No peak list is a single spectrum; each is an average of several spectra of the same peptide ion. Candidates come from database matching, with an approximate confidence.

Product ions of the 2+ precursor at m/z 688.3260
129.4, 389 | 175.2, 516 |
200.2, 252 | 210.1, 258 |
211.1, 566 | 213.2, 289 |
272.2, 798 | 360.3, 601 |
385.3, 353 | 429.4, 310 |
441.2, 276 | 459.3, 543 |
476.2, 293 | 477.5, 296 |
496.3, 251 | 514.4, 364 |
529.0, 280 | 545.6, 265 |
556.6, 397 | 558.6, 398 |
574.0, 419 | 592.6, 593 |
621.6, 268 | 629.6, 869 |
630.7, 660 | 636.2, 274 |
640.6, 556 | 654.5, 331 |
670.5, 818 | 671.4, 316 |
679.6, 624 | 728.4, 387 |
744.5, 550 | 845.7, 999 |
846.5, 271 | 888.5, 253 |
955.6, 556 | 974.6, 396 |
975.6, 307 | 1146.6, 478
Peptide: DNGDETDAVVGKR, probability 99%
PTMs: none | Formula: C54H90N18O24 | Intensity explained: 44% | Bond coverage: 10 of 12 | Order taken from the database: D1-N2, G11-K12
Fragment assignments:
175.2 y(1)
360.3 y(3)
459.3 y(4)
558.6 y(5)
629.6 y(6)
744.5 y(7)
845.7 y(8)
974.6 y(9)
545.6 y(10)++
1146.6 y(11)
574.0 y(11)++
441.2 y(4)-H2O
213.2 b(2)-NH3
679.6 prec-H2O++
846.5 y(8) isotope
975.6 y(9) isotope

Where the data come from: The biological material was derived from Zea mays. Fragmented using HCD. MS2 resolution: low (0.5 m/z tolerance).